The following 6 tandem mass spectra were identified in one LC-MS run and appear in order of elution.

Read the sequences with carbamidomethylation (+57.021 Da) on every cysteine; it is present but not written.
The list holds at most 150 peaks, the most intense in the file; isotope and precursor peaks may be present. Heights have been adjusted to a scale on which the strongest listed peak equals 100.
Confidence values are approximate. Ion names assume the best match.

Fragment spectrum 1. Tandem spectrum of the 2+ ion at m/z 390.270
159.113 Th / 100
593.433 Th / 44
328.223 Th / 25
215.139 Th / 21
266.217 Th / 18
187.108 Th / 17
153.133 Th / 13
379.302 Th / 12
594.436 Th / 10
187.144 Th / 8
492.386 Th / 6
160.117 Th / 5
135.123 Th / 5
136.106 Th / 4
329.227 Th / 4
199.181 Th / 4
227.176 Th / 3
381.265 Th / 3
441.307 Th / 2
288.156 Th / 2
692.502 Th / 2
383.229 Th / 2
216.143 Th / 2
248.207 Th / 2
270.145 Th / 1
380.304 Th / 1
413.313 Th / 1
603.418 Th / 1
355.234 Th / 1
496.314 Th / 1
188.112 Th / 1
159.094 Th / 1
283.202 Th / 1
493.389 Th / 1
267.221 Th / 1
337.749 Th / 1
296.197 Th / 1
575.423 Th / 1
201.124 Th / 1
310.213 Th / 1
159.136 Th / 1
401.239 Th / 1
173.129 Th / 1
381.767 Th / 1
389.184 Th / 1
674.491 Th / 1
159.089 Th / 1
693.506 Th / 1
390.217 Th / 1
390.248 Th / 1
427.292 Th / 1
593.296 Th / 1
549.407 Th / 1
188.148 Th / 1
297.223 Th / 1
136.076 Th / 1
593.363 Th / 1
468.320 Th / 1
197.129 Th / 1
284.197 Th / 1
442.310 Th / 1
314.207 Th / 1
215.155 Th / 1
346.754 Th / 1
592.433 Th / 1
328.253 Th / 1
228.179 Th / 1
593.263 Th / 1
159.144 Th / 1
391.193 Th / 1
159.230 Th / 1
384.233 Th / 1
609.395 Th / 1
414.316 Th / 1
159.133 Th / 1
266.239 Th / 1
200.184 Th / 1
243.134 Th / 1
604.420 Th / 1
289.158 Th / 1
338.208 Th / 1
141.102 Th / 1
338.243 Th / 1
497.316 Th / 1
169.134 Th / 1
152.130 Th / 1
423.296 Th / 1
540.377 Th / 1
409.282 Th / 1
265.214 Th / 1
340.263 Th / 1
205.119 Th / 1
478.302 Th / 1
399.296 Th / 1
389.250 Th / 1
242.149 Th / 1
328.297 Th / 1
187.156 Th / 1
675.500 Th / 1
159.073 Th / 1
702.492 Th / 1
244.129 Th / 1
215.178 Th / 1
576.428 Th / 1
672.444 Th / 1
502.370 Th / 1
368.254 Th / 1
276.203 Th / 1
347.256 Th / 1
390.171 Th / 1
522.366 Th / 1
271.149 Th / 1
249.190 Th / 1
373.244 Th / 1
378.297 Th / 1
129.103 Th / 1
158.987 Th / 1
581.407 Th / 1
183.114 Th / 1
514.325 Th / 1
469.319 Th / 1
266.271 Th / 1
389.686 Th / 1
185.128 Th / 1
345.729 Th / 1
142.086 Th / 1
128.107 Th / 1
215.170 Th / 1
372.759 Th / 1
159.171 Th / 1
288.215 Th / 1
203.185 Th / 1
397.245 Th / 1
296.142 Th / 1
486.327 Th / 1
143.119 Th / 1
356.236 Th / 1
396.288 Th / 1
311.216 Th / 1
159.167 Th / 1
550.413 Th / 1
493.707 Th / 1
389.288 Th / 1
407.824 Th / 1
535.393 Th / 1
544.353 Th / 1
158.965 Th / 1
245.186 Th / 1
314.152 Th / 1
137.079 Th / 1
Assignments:
153.133,y(1)
266.217,y(2)
379.302,y(3)
492.386,y(4)
593.433,y(5)
297.223,y(5)(2+)
692.502,y(6)
346.754,y(6)(2+)
187.108,b(2)
288.156,b(3)
401.239,b(4)
514.325,b(5)
135.123,y(1)-H2O
136.106,y(1)-NH3
248.207,y(2)-H2O
249.190,y(2)-NH3
575.423,y(5)-H2O
288.215,y(5)-H2O(2+)
674.491,y(6)-H2O
337.749,y(6)-H2O(2+)
338.243,y(6)-NH3(2+)
270.145,b(3)-H2O
383.229,b(4)-H2O
496.314,b(5)-H2O
609.395,b(6)-H2O
159.113,a(2)
373.244,a(4)
486.327,a(5)
381.265,precursor-H2O(2+)
173.129,internal-VT-CO
183.114,internal-VT-H2O
187.144,internal-TL-CO
197.129,internal-TL-H2O
199.181,internal-LL-CO
201.124,internal-VT
215.139,internal-TL
227.176,internal-LL
296.197,internal-VTL-H2O
310.213,internal-TLL-H2O
314.207,internal-VTL
328.223,internal-TLL
340.263,internal-LLI
427.292,internal-VTLL
441.307,internal-TLLI
188.112,b(2)+i
188.148,internal-TL-CO+i
200.184,internal-LL-CO+i
228.179,internal-LL+i
267.221,y(2)+i
271.149,b(3)-H2O+i
289.158,b(3)+i
311.216,internal-TLL-H2O+i
329.227,internal-TLL+i
347.256,y(6)(2+)+i
380.304,y(3)+i
381.767,precursor-H2O(2+)+i
384.233,b(4)-H2O+i
442.310,internal-TLLI+i
493.389,y(4)+i
497.316,b(5)-H2O+i
576.428,y(5)-H2O+i
594.436,y(5)+i
675.500,y(6)-H2O+i
693.506,y(6)+i
Best match: SVTLLIK[+6.0201]
Match confidence: 99%
Calculated mass: 778.5260 Da; From protein: T-complex protein 1 subunit zeta (CCT6A, P40227); Residues whose order the peaks leave open: none

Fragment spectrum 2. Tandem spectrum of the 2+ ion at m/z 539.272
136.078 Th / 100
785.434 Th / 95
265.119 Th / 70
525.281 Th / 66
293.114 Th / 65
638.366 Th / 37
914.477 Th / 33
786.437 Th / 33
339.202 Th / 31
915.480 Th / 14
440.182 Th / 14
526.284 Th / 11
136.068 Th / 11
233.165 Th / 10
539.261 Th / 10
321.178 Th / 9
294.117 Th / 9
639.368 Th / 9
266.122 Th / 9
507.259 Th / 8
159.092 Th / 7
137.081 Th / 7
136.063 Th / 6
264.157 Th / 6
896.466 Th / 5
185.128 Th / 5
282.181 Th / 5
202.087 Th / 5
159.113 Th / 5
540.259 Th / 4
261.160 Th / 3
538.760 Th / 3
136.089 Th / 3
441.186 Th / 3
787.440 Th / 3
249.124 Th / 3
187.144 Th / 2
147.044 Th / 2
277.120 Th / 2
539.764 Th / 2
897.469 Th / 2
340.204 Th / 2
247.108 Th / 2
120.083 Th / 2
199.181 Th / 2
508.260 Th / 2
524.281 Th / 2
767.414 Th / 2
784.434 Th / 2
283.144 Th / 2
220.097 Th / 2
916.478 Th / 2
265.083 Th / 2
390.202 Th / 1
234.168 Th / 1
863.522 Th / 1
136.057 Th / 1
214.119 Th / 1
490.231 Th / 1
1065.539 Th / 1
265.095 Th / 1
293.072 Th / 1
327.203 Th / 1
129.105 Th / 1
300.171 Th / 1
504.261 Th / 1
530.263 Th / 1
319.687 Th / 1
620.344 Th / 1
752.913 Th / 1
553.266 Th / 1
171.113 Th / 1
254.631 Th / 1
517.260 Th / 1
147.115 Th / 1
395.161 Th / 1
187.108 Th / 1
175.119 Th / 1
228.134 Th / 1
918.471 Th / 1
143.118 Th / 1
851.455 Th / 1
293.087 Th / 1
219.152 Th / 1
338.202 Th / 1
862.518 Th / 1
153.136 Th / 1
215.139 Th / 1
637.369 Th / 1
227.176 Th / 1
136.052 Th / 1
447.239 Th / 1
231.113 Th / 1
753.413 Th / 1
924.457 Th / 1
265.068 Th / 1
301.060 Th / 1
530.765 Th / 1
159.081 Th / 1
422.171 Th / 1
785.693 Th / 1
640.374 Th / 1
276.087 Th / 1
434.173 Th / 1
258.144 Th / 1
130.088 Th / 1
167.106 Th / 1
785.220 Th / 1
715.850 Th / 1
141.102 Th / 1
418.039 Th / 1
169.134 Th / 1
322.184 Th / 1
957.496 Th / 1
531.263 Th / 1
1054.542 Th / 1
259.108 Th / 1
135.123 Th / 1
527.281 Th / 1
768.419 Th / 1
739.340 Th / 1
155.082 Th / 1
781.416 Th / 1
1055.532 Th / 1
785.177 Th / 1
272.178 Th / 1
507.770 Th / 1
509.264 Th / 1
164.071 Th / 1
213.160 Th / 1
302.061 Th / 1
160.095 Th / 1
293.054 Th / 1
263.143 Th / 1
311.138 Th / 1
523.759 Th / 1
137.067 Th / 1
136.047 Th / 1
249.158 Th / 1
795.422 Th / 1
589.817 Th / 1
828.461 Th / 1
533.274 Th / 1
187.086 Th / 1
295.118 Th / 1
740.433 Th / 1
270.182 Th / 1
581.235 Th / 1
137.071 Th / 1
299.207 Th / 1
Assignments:
185.128,y(1)
282.181,y(2)
339.202,y(3)
525.281,y(4)
263.143,y(4)(2+)
638.366,y(5)
319.687,y(5)(2+)
785.434,y(6)
914.477,y(7)
293.114,b(2)
440.182,b(3)
553.266,b(4)
739.340,b(5)
254.631,y(4)-NH3(2+)
896.466,y(7)-H2O
422.171,b(3)-H2O
265.119,a(2)
530.263,precursor-H2O(2+)
155.082,internal-GP
233.165,internal-FL-CO
249.124,internal-EF-CO
259.108,internal-EF-H2O
261.160,internal-FL
272.178,internal-LW-CO
277.120,internal-EF
300.171,internal-LW
390.202,internal-EFL
447.239,internal-FLW
504.261,internal-FLWG
120.083,imm F
136.078,imm Y
159.092,imm W
160.095,imm W+i
234.168,internal-FL-CO+i
266.122,a(2)+i
294.117,b(2)+i
295.118,b(2)+2i
340.204,y(3)+i
441.186,b(3)+i
526.284,y(4)+i
527.281,y(4)+2i
530.765,precursor-H2O(2+)+i
531.263,precursor-H2O(2+)+2i
639.368,y(5)+i
640.374,y(5)+2i
786.437,y(6)+i
787.440,y(6)+2i
897.469,y(7)-H2O+i
915.480,y(7)+i
916.478,y(7)+2i
Best match: YEFLWGPR[+10.0083]
Match confidence: 99%
Calculated mass: 1076.5319 Da; Residues whose order the peaks leave open: none

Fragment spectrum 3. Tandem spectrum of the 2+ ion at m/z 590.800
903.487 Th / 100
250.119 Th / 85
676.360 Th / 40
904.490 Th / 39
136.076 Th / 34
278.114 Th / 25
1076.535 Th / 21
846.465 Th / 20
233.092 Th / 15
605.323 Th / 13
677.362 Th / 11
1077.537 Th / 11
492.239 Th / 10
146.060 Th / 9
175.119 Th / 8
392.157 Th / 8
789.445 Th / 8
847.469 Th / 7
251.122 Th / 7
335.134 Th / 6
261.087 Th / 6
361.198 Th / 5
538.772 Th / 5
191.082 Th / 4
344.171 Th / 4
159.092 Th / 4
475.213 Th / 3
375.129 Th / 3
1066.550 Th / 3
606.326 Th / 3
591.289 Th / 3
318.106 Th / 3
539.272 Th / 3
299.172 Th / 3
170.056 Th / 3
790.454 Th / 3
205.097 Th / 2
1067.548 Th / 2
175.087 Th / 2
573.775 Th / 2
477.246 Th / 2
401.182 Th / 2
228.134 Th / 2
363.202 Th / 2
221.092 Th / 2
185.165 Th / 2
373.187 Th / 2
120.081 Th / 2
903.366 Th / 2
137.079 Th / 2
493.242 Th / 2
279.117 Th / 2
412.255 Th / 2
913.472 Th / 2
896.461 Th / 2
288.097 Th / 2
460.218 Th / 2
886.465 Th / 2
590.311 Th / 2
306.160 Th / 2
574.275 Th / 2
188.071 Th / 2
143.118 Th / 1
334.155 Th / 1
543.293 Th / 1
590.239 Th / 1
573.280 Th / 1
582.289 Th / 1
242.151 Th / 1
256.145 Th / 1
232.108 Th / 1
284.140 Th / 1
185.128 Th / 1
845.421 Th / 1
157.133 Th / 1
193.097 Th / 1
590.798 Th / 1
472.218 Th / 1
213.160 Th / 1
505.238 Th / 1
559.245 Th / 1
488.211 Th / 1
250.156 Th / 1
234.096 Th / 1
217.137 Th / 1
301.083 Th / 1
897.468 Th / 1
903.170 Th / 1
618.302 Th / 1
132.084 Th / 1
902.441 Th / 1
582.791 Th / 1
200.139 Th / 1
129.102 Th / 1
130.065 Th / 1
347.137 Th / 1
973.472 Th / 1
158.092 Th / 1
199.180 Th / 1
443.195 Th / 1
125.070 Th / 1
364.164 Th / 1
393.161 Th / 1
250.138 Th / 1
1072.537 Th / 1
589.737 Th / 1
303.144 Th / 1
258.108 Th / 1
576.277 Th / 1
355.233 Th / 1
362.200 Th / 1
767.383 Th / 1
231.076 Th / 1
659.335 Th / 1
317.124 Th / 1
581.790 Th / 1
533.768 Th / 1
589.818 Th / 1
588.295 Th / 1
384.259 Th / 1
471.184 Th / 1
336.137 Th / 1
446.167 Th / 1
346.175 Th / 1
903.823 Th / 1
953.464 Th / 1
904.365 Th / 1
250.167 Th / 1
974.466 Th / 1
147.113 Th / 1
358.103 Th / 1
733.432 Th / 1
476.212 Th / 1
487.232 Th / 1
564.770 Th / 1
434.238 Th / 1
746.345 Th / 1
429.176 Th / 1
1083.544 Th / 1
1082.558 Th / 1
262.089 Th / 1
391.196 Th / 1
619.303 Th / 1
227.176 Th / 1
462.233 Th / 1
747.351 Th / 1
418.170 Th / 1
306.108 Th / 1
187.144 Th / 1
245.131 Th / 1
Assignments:
175.119,y(1)
361.198,y(2)
492.239,y(3)
605.323,y(4)
676.360,y(5)
789.445,y(6)
846.465,y(7)
903.487,y(8)
1066.550,y(9)
278.114,b(2)
335.134,b(3)
392.157,b(4)
505.238,b(5)
576.277,b(6)
158.092,y(1)-NH3
344.171,y(2)-NH3
475.213,y(3)-NH3
588.295,y(4)-NH3
659.335,y(5)-NH3
886.465,y(8)-NH3
261.087,b(2)-NH3
317.124,b(3)-H2O
318.106,b(3)-NH3
375.129,b(4)-NH3
487.232,b(5)-H2O
488.211,b(5)-NH3
559.245,b(6)-NH3
250.119,a(2)
364.164,a(4)
477.246,a(5)
581.790,precursor-H2O(2+)
582.289,precursor-NH3(2+)
590.798,precursor(2+)
157.133,internal-IA-CO
185.128,internal-IA
193.097,internal-YG-CO
217.137,internal-LM-CO
221.092,internal-YG
228.134,internal-GGI
242.151,internal-GIA
245.131,internal-LM
299.172,internal-GGIA
355.233,internal-GIAL
391.196,internal-YGGI
136.076,imm Y
159.092,imm W
137.079,imm Y+i
262.089,b(2)-NH3+i
279.117,b(2)+i
336.137,b(3)+i
362.200,y(2)+i
393.161,b(4)+i
476.212,y(3)-NH3+i
493.242,y(3)+i
582.791,precursor-NH3(2+)+i
606.326,y(4)+i
677.362,y(5)+i
790.454,y(6)+i
847.469,y(7)+i
904.490,y(8)+i
1067.548,y(9)+i
Best match: NYGGIALMWR
Match confidence: 99%
Calculated mass: 1179.5859 Da; From protein: 6-phosphogluconate dehydrogenase, decarboxylating (PGD, P52209); Residues whose order the peaks leave open: none

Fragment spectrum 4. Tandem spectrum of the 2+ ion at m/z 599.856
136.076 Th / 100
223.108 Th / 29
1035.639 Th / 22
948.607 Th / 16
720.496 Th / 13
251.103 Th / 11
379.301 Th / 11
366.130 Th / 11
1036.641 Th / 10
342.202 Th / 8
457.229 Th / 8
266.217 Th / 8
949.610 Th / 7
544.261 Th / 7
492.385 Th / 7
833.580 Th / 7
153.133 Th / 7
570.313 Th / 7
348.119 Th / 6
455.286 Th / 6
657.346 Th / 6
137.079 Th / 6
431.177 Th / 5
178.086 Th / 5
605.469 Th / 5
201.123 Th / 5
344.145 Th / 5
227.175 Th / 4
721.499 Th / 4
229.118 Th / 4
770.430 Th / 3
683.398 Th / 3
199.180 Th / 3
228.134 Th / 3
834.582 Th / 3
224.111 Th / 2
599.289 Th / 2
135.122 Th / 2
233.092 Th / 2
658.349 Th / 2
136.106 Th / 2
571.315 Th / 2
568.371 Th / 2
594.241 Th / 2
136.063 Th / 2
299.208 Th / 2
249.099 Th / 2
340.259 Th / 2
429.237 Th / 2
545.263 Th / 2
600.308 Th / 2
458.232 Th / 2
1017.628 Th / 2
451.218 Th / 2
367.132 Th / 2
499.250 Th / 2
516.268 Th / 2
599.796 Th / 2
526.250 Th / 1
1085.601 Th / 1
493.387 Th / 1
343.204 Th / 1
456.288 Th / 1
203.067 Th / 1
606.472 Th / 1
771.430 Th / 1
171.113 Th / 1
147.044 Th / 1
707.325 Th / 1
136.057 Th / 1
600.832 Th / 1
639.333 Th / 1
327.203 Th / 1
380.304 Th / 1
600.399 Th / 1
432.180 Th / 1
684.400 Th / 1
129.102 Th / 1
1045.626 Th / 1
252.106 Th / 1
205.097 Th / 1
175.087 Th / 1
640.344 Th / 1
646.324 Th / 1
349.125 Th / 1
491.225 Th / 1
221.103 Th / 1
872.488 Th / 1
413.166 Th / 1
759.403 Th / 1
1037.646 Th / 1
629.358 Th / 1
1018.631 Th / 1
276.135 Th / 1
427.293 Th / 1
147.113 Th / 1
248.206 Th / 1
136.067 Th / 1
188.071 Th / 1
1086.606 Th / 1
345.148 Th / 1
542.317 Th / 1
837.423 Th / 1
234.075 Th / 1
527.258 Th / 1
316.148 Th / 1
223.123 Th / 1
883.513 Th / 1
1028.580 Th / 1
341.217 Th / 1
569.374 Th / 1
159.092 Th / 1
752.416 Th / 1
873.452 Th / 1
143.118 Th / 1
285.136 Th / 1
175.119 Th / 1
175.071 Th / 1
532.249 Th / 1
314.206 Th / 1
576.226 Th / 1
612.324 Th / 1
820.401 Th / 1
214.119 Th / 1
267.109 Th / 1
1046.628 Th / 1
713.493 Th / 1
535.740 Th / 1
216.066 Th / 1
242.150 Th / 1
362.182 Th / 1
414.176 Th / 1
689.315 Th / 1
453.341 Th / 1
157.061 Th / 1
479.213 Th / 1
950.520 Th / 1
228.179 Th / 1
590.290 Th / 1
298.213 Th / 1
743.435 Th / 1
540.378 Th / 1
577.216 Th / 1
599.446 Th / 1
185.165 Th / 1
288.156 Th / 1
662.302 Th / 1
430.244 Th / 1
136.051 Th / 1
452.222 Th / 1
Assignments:
153.133,y(1)
266.217,y(2)
379.301,y(3)
492.385,y(4)
605.469,y(5)
720.496,y(6)
833.580,y(7)
948.607,y(8)
1035.639,y(9)
251.103,b(2)
366.130,b(3)
479.213,b(4)
594.241,b(5)
707.325,b(6)
820.401,b(7)
135.122,y(1)-H2O
136.106,y(1)-NH3
248.206,y(2)-H2O
1017.628,y(9)-H2O
233.092,b(2)-H2O
348.119,b(3)-H2O
576.226,b(5)-H2O
689.315,b(6)-H2O
223.108,a(2)
451.218,a(4)
175.071,internal-SD-CO
199.180,internal-II-CO
201.123,internal-DI-CO
203.067,internal-SD
227.175,internal-II
229.118,internal-DI
316.148,internal-SDI
340.259,internal-IIL
342.202,internal-IDI
344.145,internal-DID
431.177,internal-SDID
453.341,internal-IILL
455.286,internal-IDII
457.229,internal-DIDI
136.076,imm Y
137.079,imm Y+i
224.111,a(2)+i
228.179,internal-II+i
252.106,b(2)+i
343.204,internal-IDI+i
345.148,internal-DID+i
349.125,b(3)-H2O+i
367.132,b(3)+i
380.304,y(3)+i
432.180,internal-SDID+i
452.222,a(4)+i
456.288,internal-IDII+i
458.232,internal-DIDI+i
493.387,y(4)+i
606.472,y(5)+i
721.499,y(6)+i
834.582,y(7)+i
949.610,y(8)+i
1018.631,y(9)-H2O+i
1036.641,y(9)+i
1037.646,y(9)+2i
Best match: YSDIDIILLK[+6.0201]
Match confidence: 99%
Calculated mass: 1197.6952 Da; From protein: Transportin-1 (TNPO1, Q92973); Residues whose order the peaks leave open: none

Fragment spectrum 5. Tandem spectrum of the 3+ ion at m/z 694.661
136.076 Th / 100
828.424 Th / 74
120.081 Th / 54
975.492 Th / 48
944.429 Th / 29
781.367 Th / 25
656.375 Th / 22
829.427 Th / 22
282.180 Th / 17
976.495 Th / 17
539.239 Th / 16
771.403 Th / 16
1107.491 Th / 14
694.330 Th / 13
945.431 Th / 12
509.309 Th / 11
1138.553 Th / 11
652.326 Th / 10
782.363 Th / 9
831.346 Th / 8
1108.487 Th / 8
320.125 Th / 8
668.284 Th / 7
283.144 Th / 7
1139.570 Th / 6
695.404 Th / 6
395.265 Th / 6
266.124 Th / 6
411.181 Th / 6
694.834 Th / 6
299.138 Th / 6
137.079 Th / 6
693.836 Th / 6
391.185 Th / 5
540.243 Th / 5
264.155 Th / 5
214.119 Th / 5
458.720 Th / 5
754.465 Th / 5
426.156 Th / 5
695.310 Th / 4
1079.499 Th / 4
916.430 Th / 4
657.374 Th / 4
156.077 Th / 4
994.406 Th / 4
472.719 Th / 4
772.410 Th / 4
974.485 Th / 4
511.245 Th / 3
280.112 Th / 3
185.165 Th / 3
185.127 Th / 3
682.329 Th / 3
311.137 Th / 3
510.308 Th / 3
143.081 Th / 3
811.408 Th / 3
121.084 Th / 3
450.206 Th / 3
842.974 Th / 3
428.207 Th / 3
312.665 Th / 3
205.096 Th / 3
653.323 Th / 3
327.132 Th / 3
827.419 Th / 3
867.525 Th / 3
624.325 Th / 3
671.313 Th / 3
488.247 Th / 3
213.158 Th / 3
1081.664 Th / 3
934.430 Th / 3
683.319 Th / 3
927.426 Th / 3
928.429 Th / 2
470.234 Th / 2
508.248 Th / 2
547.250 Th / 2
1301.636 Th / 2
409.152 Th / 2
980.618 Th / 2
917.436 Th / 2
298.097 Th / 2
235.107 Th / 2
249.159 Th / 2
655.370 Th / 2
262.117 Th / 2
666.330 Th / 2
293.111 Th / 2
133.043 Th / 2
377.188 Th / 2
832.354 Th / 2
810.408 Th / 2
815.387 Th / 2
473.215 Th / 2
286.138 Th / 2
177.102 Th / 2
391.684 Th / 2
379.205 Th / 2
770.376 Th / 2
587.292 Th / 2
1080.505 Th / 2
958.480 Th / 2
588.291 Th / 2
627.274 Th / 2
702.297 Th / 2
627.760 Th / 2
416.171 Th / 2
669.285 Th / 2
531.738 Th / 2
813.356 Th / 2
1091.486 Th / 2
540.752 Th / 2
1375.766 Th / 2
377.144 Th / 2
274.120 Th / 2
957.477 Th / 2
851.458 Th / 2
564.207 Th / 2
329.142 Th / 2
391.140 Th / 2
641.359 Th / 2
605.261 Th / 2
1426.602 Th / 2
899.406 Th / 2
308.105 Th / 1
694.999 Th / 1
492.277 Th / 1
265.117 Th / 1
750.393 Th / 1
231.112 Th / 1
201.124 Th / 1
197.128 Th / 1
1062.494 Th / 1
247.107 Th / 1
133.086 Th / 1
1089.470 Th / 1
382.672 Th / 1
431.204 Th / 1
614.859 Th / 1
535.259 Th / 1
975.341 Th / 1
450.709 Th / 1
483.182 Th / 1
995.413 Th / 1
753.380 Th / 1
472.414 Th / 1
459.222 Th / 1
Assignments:
185.127,y(1)
282.180,y(2)
395.265,y(3)
509.309,y(4)
656.375,y(5)
771.403,y(6)
828.424,y(7)
975.492,y(8)
488.247,y(8)(2+)
1138.553,y(9)
274.120,b(2)
411.181,b(3)
539.239,b(4)
652.326,b(5)
781.367,b(6)
391.185,b(6)(2+)
944.429,b(7)
472.719,b(7)(2+)
1107.491,b(8)
1426.602,b(11)
492.277,y(4)-NH3
810.408,y(7)-H2O
957.477,y(8)-H2O
382.672,b(6)-NH3(2+)
511.245,a(4)
624.325,a(5)
753.380,a(6)
916.430,a(7)
1079.499,a(8)
177.102,internal-FG-CO
205.096,internal-FG
262.117,internal-FN
265.117,internal-EY-CO
266.124,internal-HQ
283.144,internal-YF-CO
293.111,internal-EY
298.097,internal-CH
299.138,internal-YY-CO
311.137,internal-YF
320.125,internal-FGD
327.132,internal-YY
377.144,internal-DFN
379.205,internal-HQI
426.156,internal-CHQ
483.182,internal-YFGD
508.248,internal-HQIE
120.081,imm F
133.043,imm C(cam)
136.076,imm Y
121.084,imm F+i
137.079,imm Y+i
391.684,b(6)(2+)+i
473.215,b(7)(2+)+i
510.308,y(4)+i
540.243,b(4)+i
653.323,b(5)+i
657.374,y(5)+i
772.410,y(6)+i
782.363,b(6)+i
829.427,y(7)+i
917.436,a(7)+i
945.431,b(7)+i
958.480,y(8)-H2O+i
976.495,y(8)+i
1080.505,a(8)+i
1108.487,b(8)+i
1139.570,y(9)+i
Best match: ICHQIEYYFGDFNLPR[+10.0083]
Match confidence: 99%
Calculated mass: 2080.9705 Da; From protein: Lupus La protein (SSB, P05455); Residues whose order the peaks leave open: I1-C2

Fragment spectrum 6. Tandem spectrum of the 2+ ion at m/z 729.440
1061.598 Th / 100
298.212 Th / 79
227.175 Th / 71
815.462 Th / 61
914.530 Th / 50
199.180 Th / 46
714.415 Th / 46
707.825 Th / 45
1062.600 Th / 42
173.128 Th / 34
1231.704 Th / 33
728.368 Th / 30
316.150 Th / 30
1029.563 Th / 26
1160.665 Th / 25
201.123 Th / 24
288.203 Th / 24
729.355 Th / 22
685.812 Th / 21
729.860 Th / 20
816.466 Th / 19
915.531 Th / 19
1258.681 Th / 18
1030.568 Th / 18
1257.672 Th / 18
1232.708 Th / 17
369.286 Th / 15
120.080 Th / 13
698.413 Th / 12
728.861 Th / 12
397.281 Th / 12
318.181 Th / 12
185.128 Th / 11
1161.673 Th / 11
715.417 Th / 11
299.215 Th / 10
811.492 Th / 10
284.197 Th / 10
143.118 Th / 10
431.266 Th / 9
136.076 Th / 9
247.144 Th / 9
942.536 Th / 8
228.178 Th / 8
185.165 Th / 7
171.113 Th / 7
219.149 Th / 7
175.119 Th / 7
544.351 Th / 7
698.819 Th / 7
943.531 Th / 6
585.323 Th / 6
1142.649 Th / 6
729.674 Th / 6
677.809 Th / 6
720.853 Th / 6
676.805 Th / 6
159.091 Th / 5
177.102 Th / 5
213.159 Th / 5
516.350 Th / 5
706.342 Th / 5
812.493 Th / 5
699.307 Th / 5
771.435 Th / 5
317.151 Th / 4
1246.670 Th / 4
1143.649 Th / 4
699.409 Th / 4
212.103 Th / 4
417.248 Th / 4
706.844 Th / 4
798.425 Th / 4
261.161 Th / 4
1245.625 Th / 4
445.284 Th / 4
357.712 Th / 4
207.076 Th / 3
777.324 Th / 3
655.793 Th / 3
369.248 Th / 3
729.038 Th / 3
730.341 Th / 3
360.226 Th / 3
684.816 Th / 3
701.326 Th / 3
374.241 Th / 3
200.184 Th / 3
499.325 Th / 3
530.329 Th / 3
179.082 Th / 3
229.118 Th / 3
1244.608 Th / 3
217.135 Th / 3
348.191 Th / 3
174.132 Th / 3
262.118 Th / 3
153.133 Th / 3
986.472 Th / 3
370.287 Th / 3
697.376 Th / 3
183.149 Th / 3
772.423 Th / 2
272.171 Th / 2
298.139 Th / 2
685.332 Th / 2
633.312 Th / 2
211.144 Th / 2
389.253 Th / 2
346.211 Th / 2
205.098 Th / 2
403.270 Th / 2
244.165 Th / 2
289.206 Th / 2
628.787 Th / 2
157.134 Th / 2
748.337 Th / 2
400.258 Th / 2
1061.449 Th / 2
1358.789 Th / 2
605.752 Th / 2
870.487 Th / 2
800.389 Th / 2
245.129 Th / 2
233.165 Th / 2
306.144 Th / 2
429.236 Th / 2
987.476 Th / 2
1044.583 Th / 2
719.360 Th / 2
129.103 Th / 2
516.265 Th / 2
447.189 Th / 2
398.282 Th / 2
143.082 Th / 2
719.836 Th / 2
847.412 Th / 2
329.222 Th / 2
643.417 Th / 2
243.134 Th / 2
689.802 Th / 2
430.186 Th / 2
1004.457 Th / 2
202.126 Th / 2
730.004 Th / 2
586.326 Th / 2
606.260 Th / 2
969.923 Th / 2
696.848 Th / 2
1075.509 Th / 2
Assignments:
175.119,y(1)
288.203,y(2)
714.415,y(6)
357.712,y(6)(2+)
815.462,y(7)
914.530,y(8)
1061.598,y(9)
1160.665,y(10)
1231.704,y(11)
227.175,b(2)
298.212,b(3)
397.281,b(4)
544.351,b(5)
643.417,b(6)
1142.649,y(10)-H2O
199.180,a(2)
369.286,a(4)
516.350,a(5)
143.118,internal-AV-CO
157.134,internal-LA-CO
171.113,internal-AV
173.128,internal-VT-CO
183.149,internal-PL-CO
185.128,internal-LA
201.123,internal-VT
211.144,internal-PL
219.149,internal-VF-CO
229.118,internal-DL
247.144,internal-VF
284.197,internal-LAV
318.181,internal-AVF
346.211,internal-VFV
348.191,internal-FVT
417.248,internal-AVFV
431.266,internal-LAVF
120.080,imm F
174.132,internal-VT-CO+i
200.184,a(2)+i
202.126,internal-VT+i
228.178,b(2)+i
289.206,y(2)+i
299.215,b(3)+i
370.287,a(4)+i
398.282,b(4)+i
715.417,y(6)+i
816.466,y(7)+i
915.531,y(8)+i
1062.600,y(9)+i
1143.649,y(10)-H2O+i
1161.673,y(10)+i
1232.708,y(11)+i
Best match: LLAVFVTPLTDLR
Match confidence: 99%
Calculated mass: 1456.8654 Da; From protein: DNA mismatch repair protein Msh2 (MSH2, P43246); Residues whose order the peaks leave open: P8-D11

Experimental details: Species sampled: Homo sapiens. SILAC-labelled (Arg10/Lys6 vs light) human kidney cells treated with 1 mM MG132 for 16 h; urea lysis, Lys-C/trypsin digestion, anti-K-ε-GG ubiquitin remnant enrichment, nanoLC-MS/MS on Orbitrap Elite. The peptides result from digestion with trypsin. How were the ions fragmented? By HCD.